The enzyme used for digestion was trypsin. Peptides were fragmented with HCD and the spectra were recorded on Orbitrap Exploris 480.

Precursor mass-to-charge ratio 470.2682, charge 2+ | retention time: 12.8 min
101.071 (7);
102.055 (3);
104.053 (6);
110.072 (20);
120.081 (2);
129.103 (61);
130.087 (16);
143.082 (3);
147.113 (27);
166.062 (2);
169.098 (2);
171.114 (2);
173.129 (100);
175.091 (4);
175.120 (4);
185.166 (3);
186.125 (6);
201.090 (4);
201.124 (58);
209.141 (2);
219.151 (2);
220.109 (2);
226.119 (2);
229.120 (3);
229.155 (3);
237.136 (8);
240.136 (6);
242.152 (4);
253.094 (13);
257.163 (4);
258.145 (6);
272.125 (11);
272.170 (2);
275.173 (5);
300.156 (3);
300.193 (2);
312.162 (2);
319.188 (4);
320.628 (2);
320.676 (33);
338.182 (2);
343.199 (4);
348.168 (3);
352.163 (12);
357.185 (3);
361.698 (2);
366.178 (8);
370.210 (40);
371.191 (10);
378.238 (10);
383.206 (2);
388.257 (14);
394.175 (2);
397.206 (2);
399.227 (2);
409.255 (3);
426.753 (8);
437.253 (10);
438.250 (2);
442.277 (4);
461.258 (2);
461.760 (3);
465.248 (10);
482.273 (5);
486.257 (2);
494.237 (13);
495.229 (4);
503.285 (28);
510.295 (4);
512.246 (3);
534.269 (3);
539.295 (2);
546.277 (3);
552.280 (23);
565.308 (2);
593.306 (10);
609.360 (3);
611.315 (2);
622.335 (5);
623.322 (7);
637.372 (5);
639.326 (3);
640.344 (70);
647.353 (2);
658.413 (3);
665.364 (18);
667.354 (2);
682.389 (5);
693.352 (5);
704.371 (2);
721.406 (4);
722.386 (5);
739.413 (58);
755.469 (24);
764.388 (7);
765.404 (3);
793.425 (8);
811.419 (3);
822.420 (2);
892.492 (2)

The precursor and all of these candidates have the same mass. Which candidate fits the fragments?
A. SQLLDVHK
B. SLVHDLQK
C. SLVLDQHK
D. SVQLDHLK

The answer is SLVHDLQK, option B. b and y ions with a match: 4 for A, 15 for B, 10 for C and 4 for D.

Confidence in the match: 99%
Ions assigned:
101.071: imm. Q
110.072: imm. H
129.103: y1-H2O
130.087: y1-NH3
147.113: y1
173.129: a2
201.124: b2
209.141: internal-VH-CO
229.120: internal-DL
237.136: internal-VH
242.152: internal-LQ
253.094: internal-HD
257.163: y2-H2O
258.145: y2-NH3
275.173: y2
300.193: b3
312.162: y5-NH3^2+
320.676: y5^2+
352.163: internal-VHD
361.698: y6-NH3^2+
366.178: internal-HDL
370.210: y6^2+
388.257: y3
409.255: a4
426.753: y7^2+
437.253: b4
461.258: prec-H2O^2+
461.760: prec-NH3^2+
465.248: internal-LVHD
486.257: y4-NH3
494.237: internal-HDLQ
503.285: y4
534.269: b5-H2O
552.280: b5
622.335: y5-H2O
623.322: y5-NH3
637.372: a6
640.344: y5
647.353: b6-H2O
665.364: b6
721.406: y6-H2O
722.386: y6-NH3
739.413: y6
793.425: b7